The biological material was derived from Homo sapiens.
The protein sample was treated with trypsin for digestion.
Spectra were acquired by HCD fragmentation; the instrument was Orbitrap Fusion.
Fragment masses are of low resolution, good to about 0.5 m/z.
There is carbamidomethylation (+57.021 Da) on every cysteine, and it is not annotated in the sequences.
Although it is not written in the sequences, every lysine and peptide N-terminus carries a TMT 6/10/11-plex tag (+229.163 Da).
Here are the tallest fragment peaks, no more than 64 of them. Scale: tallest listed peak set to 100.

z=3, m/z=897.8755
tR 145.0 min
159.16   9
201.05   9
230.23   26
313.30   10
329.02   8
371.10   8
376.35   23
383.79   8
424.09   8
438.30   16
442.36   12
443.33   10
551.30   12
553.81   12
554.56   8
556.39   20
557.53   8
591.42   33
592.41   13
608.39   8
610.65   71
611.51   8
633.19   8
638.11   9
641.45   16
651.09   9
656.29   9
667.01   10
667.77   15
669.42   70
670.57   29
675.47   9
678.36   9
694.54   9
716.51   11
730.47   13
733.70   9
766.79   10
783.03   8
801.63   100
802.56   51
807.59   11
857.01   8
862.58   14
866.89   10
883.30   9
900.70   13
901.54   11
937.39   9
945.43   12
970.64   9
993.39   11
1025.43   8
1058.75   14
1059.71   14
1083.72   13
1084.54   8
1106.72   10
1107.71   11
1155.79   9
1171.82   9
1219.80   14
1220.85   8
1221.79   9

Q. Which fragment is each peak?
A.
y1	376.35
y3	591.42
y5	801.63
y6	900.70
y8	1058.75
y9	1171.82
b2	442.36
b3	556.39
b4	669.42
b8	1106.72
b9	1219.80
b9^2+	610.65
b10^2+	667.01
y18-H2O^2+	1059.71
b3 13C	557.53
y3 13C	592.41
b4 13C	670.57
y5 13C	802.56
b9 13C	1220.85

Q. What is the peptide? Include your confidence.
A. VLNLPPENLITSISAVPISQK
Est. probability: 0.99